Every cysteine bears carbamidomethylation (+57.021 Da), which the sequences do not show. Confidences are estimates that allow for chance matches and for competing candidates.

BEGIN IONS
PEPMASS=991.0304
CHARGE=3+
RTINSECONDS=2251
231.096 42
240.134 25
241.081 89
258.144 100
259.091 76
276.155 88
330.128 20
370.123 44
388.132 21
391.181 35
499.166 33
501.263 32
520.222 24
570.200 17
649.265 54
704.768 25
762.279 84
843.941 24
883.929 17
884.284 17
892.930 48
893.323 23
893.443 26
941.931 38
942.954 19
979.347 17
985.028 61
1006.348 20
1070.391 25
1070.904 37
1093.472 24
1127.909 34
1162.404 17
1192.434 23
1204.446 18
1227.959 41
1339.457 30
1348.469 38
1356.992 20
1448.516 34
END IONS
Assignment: EEEEAEDKEDEDDRDEDEDEEDEK (secure, 99%)
Precursor error: +1.3 ppm
Protein: Calreticulin (Calr, P18418)
Stretches of unproven order: E9-D10, E11-D12, R14-D17, E18-D19, E23-K24
Fragment matches: 231.096 a2, 241.081 b2-H2O, 258.144 y2-H2O, 259.091 b2, 276.155 y2, 330.128 int. EEA, 370.123 b3-H2O, 388.132 b3, 391.181 y3, 499.166 b4-H2O, 520.222 y4, 570.200 b5-H2O, 649.265 y5, 704.768 y11(2+), 762.279 y12(2+), 893.323 y7, 985.028 p-H2O(3+), 1006.348 y16(2+), 1070.391 y17(2+), 1127.909 y18(2+), 1192.434 y19(2+), 1204.446 b10, 1227.959 y20(2+), 1339.457 b22-H2O(2+), 1348.469 b22(2+), 1356.992 y22(2+), 1448.516 b12

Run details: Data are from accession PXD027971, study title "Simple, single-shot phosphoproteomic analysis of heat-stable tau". The study covers Macaca mulatta and Rattus norvegicus. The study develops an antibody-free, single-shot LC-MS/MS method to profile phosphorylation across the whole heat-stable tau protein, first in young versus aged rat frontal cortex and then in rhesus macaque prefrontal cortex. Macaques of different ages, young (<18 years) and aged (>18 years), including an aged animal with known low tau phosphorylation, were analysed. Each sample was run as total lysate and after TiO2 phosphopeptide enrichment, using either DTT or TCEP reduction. Proteins were cut into peptides with trypsin. Data were collected on Q Exactive.